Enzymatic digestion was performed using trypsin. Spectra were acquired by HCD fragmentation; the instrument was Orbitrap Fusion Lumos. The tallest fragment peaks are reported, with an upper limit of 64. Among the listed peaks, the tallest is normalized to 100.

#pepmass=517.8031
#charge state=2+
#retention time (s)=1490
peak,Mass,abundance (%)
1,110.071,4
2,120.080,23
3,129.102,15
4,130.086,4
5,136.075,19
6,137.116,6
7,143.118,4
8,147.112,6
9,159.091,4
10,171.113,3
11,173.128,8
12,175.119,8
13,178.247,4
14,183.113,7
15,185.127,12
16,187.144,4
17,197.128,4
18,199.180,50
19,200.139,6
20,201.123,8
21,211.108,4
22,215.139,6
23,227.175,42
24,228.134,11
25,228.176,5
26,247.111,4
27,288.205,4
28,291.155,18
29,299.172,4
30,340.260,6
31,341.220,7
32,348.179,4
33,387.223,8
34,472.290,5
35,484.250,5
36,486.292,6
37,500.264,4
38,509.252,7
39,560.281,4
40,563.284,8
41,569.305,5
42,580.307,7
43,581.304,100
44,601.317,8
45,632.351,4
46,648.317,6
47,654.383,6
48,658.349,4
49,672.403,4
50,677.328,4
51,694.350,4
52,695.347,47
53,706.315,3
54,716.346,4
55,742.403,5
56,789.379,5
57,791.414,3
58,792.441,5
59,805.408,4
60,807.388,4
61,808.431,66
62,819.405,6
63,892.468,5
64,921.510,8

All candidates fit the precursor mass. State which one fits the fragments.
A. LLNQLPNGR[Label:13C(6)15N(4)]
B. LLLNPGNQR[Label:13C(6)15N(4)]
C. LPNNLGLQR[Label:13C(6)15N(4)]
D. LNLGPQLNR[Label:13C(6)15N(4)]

Candidate B: LLLNPGNQR[Label:13C(6)15N(4)].

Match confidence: confident, 99%
Fragment ions: y1 +R[Label:13C(6)15N(4)] (185.127) | y4 +GNQ (484.250) | y5 +P (581.304) | y5++ (291.155) | y6 +N (695.347) | y6++ (348.179) | y7 +L (808.431) | y8 +L (921.510) | b2 +LL (227.175) | b3 +L (340.260) | a2 (199.180) | internal-LN-CO (200.139) | internal-LN (228.134) | internal-LLN (341.220)